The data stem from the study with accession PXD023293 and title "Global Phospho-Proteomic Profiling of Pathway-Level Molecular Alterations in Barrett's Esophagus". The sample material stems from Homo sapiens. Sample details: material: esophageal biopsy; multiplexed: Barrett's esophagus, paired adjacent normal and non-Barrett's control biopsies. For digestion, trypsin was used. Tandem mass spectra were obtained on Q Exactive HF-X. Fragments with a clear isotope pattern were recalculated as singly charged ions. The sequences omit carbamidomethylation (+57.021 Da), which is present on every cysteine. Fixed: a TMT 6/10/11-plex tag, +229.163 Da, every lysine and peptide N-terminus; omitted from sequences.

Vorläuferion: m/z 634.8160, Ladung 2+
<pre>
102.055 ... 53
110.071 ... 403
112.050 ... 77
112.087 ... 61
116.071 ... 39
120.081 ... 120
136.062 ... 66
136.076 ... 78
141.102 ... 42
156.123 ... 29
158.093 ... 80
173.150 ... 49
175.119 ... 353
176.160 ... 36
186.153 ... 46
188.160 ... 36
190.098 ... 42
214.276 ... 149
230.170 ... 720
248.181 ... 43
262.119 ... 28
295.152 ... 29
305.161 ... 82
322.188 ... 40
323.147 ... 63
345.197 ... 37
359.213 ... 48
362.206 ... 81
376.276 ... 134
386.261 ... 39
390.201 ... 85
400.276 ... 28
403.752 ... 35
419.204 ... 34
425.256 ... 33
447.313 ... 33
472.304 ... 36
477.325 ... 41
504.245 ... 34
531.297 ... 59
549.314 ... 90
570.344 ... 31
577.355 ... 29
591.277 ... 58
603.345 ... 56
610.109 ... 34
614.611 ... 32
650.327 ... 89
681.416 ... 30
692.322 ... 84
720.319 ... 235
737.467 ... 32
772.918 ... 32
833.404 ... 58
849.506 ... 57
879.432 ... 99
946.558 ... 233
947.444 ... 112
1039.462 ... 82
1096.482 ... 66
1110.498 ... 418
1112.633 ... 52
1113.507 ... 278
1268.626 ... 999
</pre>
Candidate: CGGSELNFR
Probability correct: 0.99
Modified residues: only the fixed ones
Monoisotopic mass: 1267.6182 Da
Explained intensity: 51%
Bonds covered: 7 of 8
Protein: WD repeat-containing protein 75 (WDR75, Q8IWA0)
Precursor neutral mass: 1267.617 Da
Fragment ions:
mz,ion
1268.626,p
230.170,intact tag
175.119,y(1)
720.319,b(5)
120.081,F immonium
947.444,b(7)
879.432,y(8)
549.314,y(4)
390.201,b(1)
692.322,a(5)
305.161,y(2)-NH3
362.206,a(1)
158.093,y(1)-NH3
112.087,R-NH3 immonium
833.404,b(6)
591.277,b(4)
102.055,E immonium
322.188,y(2)
419.204,y(3)-NH3
504.245,b(3)